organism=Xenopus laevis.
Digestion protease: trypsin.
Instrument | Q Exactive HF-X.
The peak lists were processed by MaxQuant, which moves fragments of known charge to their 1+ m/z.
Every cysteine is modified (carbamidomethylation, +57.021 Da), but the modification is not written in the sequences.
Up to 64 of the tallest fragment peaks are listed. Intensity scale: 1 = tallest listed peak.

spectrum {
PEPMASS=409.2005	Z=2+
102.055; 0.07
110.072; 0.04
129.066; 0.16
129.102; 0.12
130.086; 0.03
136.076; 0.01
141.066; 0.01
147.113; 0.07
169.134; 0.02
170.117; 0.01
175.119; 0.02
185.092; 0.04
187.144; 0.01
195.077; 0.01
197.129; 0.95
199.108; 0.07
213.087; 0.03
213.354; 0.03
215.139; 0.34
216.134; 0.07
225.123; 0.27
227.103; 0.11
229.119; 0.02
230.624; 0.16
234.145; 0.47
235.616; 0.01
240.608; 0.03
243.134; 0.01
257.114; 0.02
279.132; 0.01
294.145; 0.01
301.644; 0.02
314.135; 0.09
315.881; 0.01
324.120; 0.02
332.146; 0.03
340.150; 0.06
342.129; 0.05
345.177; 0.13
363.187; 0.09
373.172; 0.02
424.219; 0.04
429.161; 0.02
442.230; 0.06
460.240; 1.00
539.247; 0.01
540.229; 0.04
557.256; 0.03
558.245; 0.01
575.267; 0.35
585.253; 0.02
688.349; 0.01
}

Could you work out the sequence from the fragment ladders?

Converting the precursor at m/z 409.2005 (2+) to neutral mass gives 816.386 Da.

Beginning at water plus a proton (19.018), read the y ions from the C-terminus:
y1 147.113: +128.095 = K
y2 234.145: +87.032 = S
y3 363.187: +129.042 = E
y4 460.240: +97.053 = P
y5 575.267: +115.027 = D
y6 688.349: +113.082 = L/I
From the final y ion to the whole peptide (MH+): 129.04 = E

The matched sequence, EIDPESK, has a theoretical mass of 816.387 Da. Caveat: nothing in these steps tells L from I.

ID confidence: 99%
Interpreted peaks:
mz,ion
147.113,y1+ +K
234.145,y2+ +S
363.187,y3+ +E
460.240,y4+ +P
230.624,y4++
575.267,y5+ +D
688.349,y6+ +I
243.134,b2+ +EI
129.102,y1-H2O+
130.086,y1-NH3+
216.134,y2-H2O+
345.177,y3-H2O+
442.230,y4-H2O+
557.256,y5-H2O+
558.245,y5-NH3+
279.132,y5-H2O++
225.123,b2-H2O+
340.150,b3-H2O+
102.055,a1+
215.139,a2+
185.092,DP-CO internal
199.108,PE-CO internal
213.087,DP internal
227.103,PE internal
229.119,ID internal
314.135,PES internal
324.120,DPE-H2O internal
342.129,DPE internal
429.161,DPES internal